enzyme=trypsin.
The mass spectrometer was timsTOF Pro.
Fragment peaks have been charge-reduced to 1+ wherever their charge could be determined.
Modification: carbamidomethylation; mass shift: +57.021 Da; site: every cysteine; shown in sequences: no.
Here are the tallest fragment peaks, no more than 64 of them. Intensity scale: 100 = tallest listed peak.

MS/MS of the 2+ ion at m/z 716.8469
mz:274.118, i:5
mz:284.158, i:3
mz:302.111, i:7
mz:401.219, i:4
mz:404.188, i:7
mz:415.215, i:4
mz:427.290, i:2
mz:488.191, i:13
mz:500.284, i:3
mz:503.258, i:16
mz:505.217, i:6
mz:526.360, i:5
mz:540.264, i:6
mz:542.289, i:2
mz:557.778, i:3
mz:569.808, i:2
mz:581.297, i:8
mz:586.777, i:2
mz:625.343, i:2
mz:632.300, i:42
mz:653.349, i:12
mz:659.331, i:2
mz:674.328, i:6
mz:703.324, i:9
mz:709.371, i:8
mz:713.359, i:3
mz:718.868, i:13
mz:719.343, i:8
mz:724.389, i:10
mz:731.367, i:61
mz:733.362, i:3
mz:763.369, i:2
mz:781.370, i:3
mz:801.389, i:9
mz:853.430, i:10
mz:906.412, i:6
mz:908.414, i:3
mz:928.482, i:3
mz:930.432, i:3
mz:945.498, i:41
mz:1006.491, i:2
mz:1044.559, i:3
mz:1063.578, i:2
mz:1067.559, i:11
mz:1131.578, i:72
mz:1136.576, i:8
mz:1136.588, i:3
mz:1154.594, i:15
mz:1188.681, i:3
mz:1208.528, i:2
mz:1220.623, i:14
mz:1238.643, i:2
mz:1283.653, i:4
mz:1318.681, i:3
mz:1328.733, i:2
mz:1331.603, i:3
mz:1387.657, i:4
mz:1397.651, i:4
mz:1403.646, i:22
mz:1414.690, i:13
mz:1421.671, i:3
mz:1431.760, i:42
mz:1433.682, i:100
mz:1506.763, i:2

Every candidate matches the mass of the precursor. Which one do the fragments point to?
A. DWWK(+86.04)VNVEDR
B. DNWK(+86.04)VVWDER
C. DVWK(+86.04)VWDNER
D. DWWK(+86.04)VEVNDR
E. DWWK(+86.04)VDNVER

Option D, DWWK(+86.04)VEVNDR.

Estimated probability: 90%
Fragment ions: a(2) 274.118, b(2) 302.111, WK(+86.04) internal 401.219, y(3) 404.188, b(3) 488.191, WK(+86.04)V internal 500.284, y(4) 503.258, y(8)-NH3^2+ 557.778, y(5) 632.300, y(9)^2+ 659.331, y(6)-H2O 713.359, y(6) 731.367, b(5) 801.389, b(6) 930.432, y(7) 945.498, y(8) 1131.578